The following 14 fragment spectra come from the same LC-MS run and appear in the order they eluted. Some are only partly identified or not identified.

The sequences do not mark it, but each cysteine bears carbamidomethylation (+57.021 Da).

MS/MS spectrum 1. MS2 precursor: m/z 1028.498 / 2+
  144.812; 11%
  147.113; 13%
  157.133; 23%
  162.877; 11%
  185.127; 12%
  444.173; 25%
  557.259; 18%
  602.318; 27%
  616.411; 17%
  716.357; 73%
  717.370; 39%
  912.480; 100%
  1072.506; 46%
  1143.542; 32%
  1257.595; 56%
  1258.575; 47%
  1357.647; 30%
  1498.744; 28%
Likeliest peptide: AIAN(+0.98)GEAAVNACPVGGPSAAEK picked at isotope +1, probability 85%
Calculated monoisotopic mass: 2053.9739 Da
Protein: Ion-translocating oxidoreductase complex subunit B (rnfB, B0MDM6)
Position in protein: 65-86
Species: Anaerostipes caccae
Matched peaks: 147.113 -> y1, 602.318 -> y6, 716.357 -> y8, 912.480 -> y10, 1072.506 -> y11, 1143.542 -> y12, 1257.595 -> y13, 1498.744 -> y16, 185.127 -> b2, 557.259 -> b6, 157.133 -> a2

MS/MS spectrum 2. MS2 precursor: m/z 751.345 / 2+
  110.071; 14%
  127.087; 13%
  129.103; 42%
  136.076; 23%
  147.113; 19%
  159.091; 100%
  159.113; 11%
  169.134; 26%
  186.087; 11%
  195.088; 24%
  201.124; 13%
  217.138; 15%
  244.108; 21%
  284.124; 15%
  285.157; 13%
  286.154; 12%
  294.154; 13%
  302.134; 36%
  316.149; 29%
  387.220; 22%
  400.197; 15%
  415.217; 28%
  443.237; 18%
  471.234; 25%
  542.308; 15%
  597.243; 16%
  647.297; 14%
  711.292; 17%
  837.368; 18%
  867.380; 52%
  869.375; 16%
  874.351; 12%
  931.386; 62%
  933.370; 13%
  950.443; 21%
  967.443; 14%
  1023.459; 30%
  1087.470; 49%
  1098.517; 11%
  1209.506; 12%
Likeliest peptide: AGVWGVGYNSDM(+15.99)TK picked at isotope +1, probability 99%
Calculated monoisotopic mass: 1499.6715 Da
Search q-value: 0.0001
Protein: Basic membrane protein (ANACAC_00400, B0MA26)
Position in protein: 292-305
Species: Anaerostipes caccae
Matched peaks: 147.113 -> y1, 597.243 -> y5, 711.292 -> y6, 874.351 -> y7, 931.386 -> y8, 1087.470 -> y10, 471.234 -> b5, 129.103 -> y1-18, 647.297 -> y6-64, 867.380 -> y8-64, 443.237 -> a5, 400.197 -> int GVWG, 136.076 -> immonium Y, 159.091 -> immonium W

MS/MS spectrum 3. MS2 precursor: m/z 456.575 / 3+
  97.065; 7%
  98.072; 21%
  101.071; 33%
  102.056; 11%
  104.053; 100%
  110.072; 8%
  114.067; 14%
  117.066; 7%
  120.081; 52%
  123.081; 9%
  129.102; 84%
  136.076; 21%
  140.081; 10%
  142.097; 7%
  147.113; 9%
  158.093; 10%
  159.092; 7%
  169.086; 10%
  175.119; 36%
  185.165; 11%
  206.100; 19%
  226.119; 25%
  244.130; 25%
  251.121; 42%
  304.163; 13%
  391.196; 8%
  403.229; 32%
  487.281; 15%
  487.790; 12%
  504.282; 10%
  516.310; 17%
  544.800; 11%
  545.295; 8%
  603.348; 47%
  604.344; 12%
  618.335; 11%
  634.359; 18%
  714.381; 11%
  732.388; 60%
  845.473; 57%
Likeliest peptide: MFDKLESLVER picked at isotope +1, probability 99%
Calculated monoisotopic mass: 1365.6962 Da
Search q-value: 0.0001
Protein: Peptide chain release factor 1 (prfA, B0M9E9)
Position in protein: 1-11
Species: Anaerostipes caccae
Matched peaks: 175.119 -> y1, 304.163 -> y2, 403.229 -> y3, 516.310 -> y4, 603.348 -> y5, 732.388 -> y6, 845.473 -> y7, 487.281 -> y8^2, 544.800 -> y9^2, 618.335 -> y10^2, 158.093 -> y1-17, 714.381 -> y6-18, 251.121 -> a2, 244.130 -> int DK, 391.196 -> int FDK, 504.282 -> int FDKL, 102.056 -> immonium E, 104.053 -> immonium M, 120.081 -> immonium F

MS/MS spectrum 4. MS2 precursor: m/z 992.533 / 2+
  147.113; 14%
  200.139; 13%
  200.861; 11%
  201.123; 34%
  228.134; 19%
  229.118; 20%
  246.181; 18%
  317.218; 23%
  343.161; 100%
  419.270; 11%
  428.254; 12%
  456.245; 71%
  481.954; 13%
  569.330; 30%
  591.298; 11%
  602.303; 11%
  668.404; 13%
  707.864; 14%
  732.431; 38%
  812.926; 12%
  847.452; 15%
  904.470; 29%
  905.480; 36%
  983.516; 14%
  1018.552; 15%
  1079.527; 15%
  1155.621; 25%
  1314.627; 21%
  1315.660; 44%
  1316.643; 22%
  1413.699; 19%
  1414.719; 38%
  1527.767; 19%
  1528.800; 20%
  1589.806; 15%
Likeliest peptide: DINIIVCHLGN(+0.98)GASVTAVK picked at isotope +2, probability 90%
Calculated monoisotopic mass: 1981.0303 Da
Protein: Acetate kinase (ackA, B0M9X0)
Position in protein: 202-220
Species: Anaerostipes caccae
Matched peaks: 147.113 -> y1, 246.181 -> y2, 317.218 -> y3, 732.431 -> y8, 847.452 -> y9, 904.470 -> y10, 1413.699 -> y14, 229.118 -> b2, 343.161 -> b3, 456.245 -> b4, 569.330 -> b5, 668.404 -> b6, 201.123 -> a2, 200.139 -> int IN-28, 228.134 -> int IN, 905.480 -> y10+i

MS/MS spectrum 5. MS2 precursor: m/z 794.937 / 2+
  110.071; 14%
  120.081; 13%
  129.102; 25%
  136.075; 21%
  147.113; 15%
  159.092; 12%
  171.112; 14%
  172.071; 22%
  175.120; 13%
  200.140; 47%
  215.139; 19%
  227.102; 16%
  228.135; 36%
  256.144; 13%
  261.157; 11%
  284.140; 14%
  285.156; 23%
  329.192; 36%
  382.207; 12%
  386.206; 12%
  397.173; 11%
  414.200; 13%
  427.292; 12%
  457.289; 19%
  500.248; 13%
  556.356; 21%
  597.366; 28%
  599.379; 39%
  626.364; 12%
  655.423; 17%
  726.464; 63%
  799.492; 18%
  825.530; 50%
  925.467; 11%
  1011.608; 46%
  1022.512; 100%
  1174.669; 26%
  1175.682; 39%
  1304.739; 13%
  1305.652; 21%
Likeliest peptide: GNLEYWVAVVKPGR picked at isotope +1, probability 99%
Calculated monoisotopic mass: 1586.8569 Da
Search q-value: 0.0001
Protein: Large ribosomal subunit protein uL16 (rplP, B0MGU4)
Position in protein: 88-101
Species: Anaerostipes caccae
Matched peaks: 175.120 -> y1, 329.192 -> y3, 457.289 -> y4, 556.356 -> y5, 655.423 -> y6, 726.464 -> y7, 825.530 -> y8, 1011.608 -> y9, 1174.669 -> y10, 172.071 -> b2, 285.156 -> b3, 414.200 -> b4, 397.173 -> b4-17, 386.206 -> a4, 171.112 -> int VA, 200.140 -> int NL-28, 228.135 -> int NL, 136.075 -> immonium Y, 159.092 -> immonium W, 1175.682 -> y10+i

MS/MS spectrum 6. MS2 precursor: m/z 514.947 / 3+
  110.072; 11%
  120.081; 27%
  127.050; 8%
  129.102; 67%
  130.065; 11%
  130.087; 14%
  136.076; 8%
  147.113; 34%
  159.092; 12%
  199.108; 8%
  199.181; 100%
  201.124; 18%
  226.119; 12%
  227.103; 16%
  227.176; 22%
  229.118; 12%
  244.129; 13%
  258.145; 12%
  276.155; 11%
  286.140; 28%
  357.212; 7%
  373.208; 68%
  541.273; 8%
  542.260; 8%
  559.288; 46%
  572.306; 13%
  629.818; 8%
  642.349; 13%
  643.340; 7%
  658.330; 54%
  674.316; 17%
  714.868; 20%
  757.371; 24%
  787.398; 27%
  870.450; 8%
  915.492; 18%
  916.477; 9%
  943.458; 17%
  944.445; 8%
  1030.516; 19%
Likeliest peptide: LLGDLDKLDWPEK picked at isotope +1, probability 99%
Calculated monoisotopic mass: 1540.8137 Da
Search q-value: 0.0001
Matched peaks: 147.113 -> y1, 276.155 -> y2, 373.208 -> y3, 559.288 -> y4, 674.316 -> y5, 787.398 -> y6, 915.492 -> y7, 1030.516 -> y8, 572.306 -> y9^2, 629.818 -> y10^2, 658.330 -> y11^2, 714.868 -> y12^2, 227.176 -> b2, 129.102 -> y1-18, 130.087 -> y1-17, 258.145 -> y2-18, 541.273 -> y4-18, 542.260 -> y4-17, 199.181 -> a2, 199.108 -> int PE-28, 201.124 -> int DL-28, 227.103 -> int PE, 229.118 -> int DL, 244.129 -> int DK, 286.140 -> int LGD, 357.212 -> int LDK, 159.092 -> immonium W

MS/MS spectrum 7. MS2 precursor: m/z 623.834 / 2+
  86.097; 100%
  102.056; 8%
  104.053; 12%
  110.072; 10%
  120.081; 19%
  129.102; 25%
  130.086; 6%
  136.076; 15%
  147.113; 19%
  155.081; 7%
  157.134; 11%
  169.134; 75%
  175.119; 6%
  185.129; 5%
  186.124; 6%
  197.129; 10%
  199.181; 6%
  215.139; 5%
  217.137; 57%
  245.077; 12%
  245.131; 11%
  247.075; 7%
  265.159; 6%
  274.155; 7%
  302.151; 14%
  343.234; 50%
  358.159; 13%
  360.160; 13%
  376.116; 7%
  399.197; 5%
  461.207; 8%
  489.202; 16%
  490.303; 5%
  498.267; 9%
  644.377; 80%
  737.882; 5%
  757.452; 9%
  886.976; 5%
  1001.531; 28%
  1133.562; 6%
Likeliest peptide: LMDEIPGFPVK picked at isotope +1, probability 99%
Calculated monoisotopic mass: 1244.6475 Da
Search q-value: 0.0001
Protein: HDIG domain protein (ANACAC_02494, B0MFF9)
Position in protein: 229-239
Species: Anaerostipes caccae
Matched peaks: 147.113 -> y1, 343.234 -> y3, 490.303 -> y4, 644.377 -> y6, 1001.531 -> y9, 245.131 -> b2, 360.160 -> b3, 489.202 -> b4, 129.102 -> y1-18, 130.086 -> y1-17, 217.137 -> a2, 461.207 -> a4, 155.081 -> int PG, 169.134 -> int PV-28, 197.129 -> int PV, 245.077 -> int DE, 247.075 -> int MD, 302.151 -> int PGF, 358.159 -> int DEI, 376.116 -> int MDE, 498.267 -> int PGFPV, 86.097 -> immonium L/I, 102.056 -> immonium E, 104.053 -> immonium M, 120.081 -> immonium F

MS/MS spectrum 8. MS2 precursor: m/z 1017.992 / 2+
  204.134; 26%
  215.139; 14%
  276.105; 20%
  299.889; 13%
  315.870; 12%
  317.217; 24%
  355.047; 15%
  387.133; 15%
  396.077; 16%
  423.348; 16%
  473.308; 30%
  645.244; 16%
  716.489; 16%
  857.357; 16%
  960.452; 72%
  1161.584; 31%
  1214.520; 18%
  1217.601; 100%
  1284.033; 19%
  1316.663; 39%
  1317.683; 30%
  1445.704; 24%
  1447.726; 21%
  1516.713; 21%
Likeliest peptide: GMSIEAEVGSIGGEEDGVIGK picked at isotope +1, probability 90%
Calculated monoisotopic mass: 2032.9623 Da
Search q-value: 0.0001
Protein: Fructose-1,6-bisphosphate aldolase, class II (fba, B0MEJ1)
Position in protein: 129-149
Species: Anaerostipes caccae
Matched peaks: 204.134 -> y2, 317.217 -> y3, 473.308 -> y5, 960.452 -> y10, 1217.601 -> y13, 1316.663 -> y14, 1445.704 -> y15, 276.105 -> b3

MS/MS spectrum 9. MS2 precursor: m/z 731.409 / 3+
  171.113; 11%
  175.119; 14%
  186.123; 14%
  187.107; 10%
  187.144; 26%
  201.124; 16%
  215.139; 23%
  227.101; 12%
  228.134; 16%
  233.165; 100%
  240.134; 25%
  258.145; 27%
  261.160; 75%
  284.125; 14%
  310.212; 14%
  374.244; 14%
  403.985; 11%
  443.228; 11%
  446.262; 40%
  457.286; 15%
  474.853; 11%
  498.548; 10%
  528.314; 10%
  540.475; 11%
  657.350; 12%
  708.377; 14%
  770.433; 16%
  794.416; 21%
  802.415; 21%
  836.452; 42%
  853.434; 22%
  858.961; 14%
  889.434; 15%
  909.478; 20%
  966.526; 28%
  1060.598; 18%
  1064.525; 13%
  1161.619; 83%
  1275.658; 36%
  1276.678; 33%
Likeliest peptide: FLLTLAEKNPDINYIGIEK picked at isotope +1, probability 90%
Calculated monoisotopic mass: 2190.1936 Da
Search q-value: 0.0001
Protein: tRNA (guanine-N(7)-)-methyltransferase (trmB, B0MFM1)
Position in protein: 51-69
Species: Anaerostipes caccae
Matched peaks: 446.262 -> y4, 836.452 -> y7, 1161.619 -> y10, 1275.658 -> y11, 802.415 -> y14^2, 858.961 -> y15^2, 909.478 -> y16^2, 261.160 -> b2, 374.244 -> b3, 258.145 -> y2-18, 457.286 -> b4-18, 233.165 -> a2, 171.113 -> int IG, 187.144 -> int LT-28, 215.139 -> int LT, 228.134 -> int IN, 443.228 -> int AEKN

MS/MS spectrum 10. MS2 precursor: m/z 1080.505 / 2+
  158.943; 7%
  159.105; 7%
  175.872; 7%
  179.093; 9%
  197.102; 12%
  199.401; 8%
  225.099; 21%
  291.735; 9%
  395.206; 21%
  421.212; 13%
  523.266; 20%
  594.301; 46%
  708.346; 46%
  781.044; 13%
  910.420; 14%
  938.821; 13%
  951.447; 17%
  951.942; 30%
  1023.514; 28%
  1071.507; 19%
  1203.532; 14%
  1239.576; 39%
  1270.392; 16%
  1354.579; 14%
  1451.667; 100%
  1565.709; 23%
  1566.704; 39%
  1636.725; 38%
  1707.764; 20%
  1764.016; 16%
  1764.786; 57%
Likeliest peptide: AVSHGAANPDTDIWEFWSR picked at isotope +1, probability 99%
Calculated monoisotopic mass: 2157.9868 Da
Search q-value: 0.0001
Protein: Alcohol dehydrogenase, iron-dependent (ANACAC_01728, B0MDT5)
Position in protein: 109-127
Species: Anaerostipes caccae
Matched peaks: 910.420 -> y6, 1023.514 -> y7, 1239.576 -> y9, 1451.667 -> y11, 1565.709 -> y12, 1636.725 -> y13, 1707.764 -> y14, 1764.786 -> y15, 951.447 -> y16^2, 395.206 -> b4, 523.266 -> b6, 594.301 -> b7, 708.346 -> b8, 1071.507 -> precursor-17^2, 197.102 -> int SH-28, 225.099 -> int SH, 951.942 -> y16^2+i, 1566.704 -> y12+i

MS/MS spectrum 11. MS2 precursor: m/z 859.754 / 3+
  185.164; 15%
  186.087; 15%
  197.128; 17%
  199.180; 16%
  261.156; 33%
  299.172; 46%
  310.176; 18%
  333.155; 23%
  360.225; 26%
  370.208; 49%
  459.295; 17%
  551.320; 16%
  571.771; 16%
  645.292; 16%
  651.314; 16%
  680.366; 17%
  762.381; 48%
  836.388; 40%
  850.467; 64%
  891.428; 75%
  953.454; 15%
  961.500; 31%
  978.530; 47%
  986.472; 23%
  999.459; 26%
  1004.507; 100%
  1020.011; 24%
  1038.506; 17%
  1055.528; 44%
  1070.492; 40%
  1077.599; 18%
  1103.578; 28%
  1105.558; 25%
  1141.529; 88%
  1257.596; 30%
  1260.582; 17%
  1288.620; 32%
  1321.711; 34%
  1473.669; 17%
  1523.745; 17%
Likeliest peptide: TSPHLDGQYAAFGQVIEGMDVVNK picked at isotope +1, probability 99%
Calculated monoisotopic mass: 2575.2377 Da
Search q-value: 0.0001
Protein: Peptidyl-prolyl cis-trans isomerase (ANACAC_00836, B0MBA9)
Position in protein: 113-136
Species: Anaerostipes caccae
Matched peaks: 261.156 -> y2, 360.225 -> y3, 459.295 -> y4, 762.381 -> y7, 891.428 -> y8, 1004.507 -> y9, 1103.578 -> y10, 651.314 -> b6, 836.388 -> b8, 999.459 -> b9, 1070.492 -> b10, 1141.529 -> b11, 1473.669 -> b14, 1288.620 -> precursor^2, 186.087 -> int GQ, 333.155 -> int FGQ

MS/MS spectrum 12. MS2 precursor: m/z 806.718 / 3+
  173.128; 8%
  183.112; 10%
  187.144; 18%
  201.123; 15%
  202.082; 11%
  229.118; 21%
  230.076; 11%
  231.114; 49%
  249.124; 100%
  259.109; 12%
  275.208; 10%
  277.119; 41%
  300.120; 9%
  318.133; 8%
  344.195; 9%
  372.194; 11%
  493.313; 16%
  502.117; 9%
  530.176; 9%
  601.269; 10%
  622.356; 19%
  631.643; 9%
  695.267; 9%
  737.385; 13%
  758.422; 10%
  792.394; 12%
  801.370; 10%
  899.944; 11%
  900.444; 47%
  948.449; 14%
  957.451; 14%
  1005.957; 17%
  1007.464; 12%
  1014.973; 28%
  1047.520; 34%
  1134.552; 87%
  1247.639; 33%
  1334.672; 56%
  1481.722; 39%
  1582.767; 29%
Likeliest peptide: EFIDNSETFSLSFYDEAFKK picked at isotope +1, probability 55%; or EFIDN(+0.98)SETFSLSFYDEAFKK, probability 45%
Protein: Flavin reductase like domain-containing protein (ANACAC_01354, B0MCR2)
Position in protein: 93-112
Species: Anaerostipes caccae
Matched peaks (top candidate): 275.208 -> y2, 493.313 -> y4, 622.356 -> y5, 737.385 -> y6, 900.444 -> y7, 1047.520 -> y8, 1134.552 -> y9, 1247.639 -> y10, 1334.672 -> y11, 1481.722 -> y12, 1582.767 -> y13, 899.944 -> y15^2, 277.119 -> b2, 948.449 -> y16-17^2, 1005.957 -> y17-17^2, 259.109 -> b2-18, 372.194 -> b3-18, 601.269 -> b5-18, 249.124 -> a2, 173.128 -> int SL-28, 183.112 -> int SL-18, 201.123 -> int SL, 202.082 -> int NS, 229.118 -> int ID, 230.076 -> int DN, 300.120 -> int SET-18, 318.133 -> int SET

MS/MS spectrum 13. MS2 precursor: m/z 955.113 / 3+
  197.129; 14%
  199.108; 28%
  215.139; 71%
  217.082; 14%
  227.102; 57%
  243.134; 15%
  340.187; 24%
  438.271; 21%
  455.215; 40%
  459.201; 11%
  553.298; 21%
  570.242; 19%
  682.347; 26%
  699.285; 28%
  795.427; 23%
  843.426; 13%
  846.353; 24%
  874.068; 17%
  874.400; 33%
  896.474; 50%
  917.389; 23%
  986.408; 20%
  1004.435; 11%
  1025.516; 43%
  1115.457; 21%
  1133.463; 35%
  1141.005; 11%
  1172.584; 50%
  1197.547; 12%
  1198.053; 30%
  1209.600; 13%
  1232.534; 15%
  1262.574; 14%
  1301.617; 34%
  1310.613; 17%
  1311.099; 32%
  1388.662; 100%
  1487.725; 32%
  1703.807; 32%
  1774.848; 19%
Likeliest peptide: ELPELDDEFASEVSEFETLEDYKK picked at isotope +1, probability 99%
Calculated monoisotopic mass: 2861.3018 Da
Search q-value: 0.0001
Protein: Trigger factor (tig, B0MBM3)
Position in protein: 246-269
Species: Anaerostipes caccae
Matched peaks: 438.271 -> y3, 553.298 -> y4, 682.347 -> y5, 795.427 -> y6, 896.474 -> y7, 1025.516 -> y8, 1172.584 -> y9, 1301.617 -> y10, 1388.662 -> y11, 1487.725 -> y12, 1703.807 -> y14, 1774.848 -> y15, 1141.005 -> y19^2, 1197.547 -> y20^2, 874.068 -> y22^3, 243.134 -> b2, 340.187 -> b3, 215.139 -> a2, 199.108 -> int PE-28, 217.082 -> int SE, 227.102 -> int PE, 455.215 -> int PELD, 570.242 -> int PELDD, 699.285 -> int PELDDE, 874.400 -> y22^3+i, 1198.053 -> y20^2+i

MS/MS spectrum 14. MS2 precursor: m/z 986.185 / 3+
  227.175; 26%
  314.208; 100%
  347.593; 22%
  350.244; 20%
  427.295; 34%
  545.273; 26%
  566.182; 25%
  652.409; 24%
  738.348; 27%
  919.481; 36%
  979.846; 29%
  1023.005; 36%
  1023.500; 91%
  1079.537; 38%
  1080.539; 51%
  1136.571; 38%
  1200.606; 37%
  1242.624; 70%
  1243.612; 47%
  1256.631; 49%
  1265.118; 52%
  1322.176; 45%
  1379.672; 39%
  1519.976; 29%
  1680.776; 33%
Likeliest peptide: TVLIQ(+0.98)ELIHNIATEHGGYSIFTGVGER picked at isotope +1, probability 55%; or TVLIQELIHNIATEHGGYSIFTGVGER picked at isotope +2, probability 25%; or TVLIQELIHN(+0.98)IATEHGGYSIFTGVGER picked at isotope +1, probability 10%
Protein: ATP synthase subunit beta (atpD, B0MJ77)
Position in protein: 157-183
Species: Anaerostipes caccae
Matched peaks (top candidate): 1242.624 -> y12, 1379.672 -> y13, 1680.776 -> y16, 1023.005 -> y19^2, 1079.537 -> y20^2, 1200.606 -> y22^2, 1265.118 -> y23^2, 314.208 -> b3, 427.295 -> b4, 1256.631 -> y23-17^2, 979.846 -> precursor-18^3, 227.175 -> int LI, 1023.500 -> y19^2+i

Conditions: Organisms in this study: Anaerostipes caccae and Pseudoramibacter alactolyticus. Mid-exponential cell pellets lysed by bead beating in deoxycholate/B-PER, TCA precipitation, reduction/alkylation, trypsin digestion, C18 tip cleanup; label-free nanoLC-MS/MS on Q Exactive, C18, positive mode, Top10 DDA. Recorded for this sample: material: cells; time: mid-exponential phase. The proteins underwent trypsin digestion. The mass spectrometer used was Q Exactive, with HCD as the fragmentation method.